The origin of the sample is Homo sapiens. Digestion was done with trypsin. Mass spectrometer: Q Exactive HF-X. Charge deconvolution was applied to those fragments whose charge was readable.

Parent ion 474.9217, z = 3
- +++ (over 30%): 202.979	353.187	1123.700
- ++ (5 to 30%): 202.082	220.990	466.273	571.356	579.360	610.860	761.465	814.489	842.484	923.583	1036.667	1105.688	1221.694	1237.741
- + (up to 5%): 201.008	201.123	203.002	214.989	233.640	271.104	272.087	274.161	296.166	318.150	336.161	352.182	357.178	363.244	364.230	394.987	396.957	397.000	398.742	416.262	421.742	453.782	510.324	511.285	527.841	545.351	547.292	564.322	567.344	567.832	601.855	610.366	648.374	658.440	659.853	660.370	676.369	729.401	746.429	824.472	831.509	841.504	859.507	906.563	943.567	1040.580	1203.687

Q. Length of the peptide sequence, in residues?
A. Residues: 12.

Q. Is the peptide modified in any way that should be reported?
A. Yes, specifically a heavy SILAC label on R5, phosphorylation on S7 and a heavy SILAC label on R12.

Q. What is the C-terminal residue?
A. The residue is arginine (R).

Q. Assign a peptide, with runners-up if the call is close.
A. SNSLR[+6.0201]LS[+79.9663]LIGDR[+6.0201] (confidence 0.99)

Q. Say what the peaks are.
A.
m/z 201.12: internal SL
m/z 202.08: b2
m/z 233.64: y4++
m/z 271.10: b3-H2O
m/z 272.09: b3-NH3
m/z 296.17: y2
m/z 336.16: y3-NH3
m/z 353.19: y3
m/z 363.24: internal SLR[+6.0201]
m/z 466.27: y4
m/z 511.29: y8++
m/z 547.29: b5-NH3
m/z 564.32: b5
m/z 567.83: y9++
m/z 579.36: y5
m/z 648.37: y6-H3PO4
m/z 659.85: y11-NH3++
m/z 660.37: b6-NH3
m/z 746.43: b7-H3PO4
m/z 761.47: y7-H3PO4
m/z 859.51: b8-H3PO4
m/z 923.58: y8-H3PO4
m/z 1036.67: y9-H3PO4
m/z 1123.70: y10-H3PO4
m/z 1203.69: y10-H2O
m/z 1221.69: y10
m/z 1237.74: y11-H3PO4

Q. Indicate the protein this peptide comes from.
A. Protein furry homolog-like (FRYL, O94915), residues 1939 to 1950.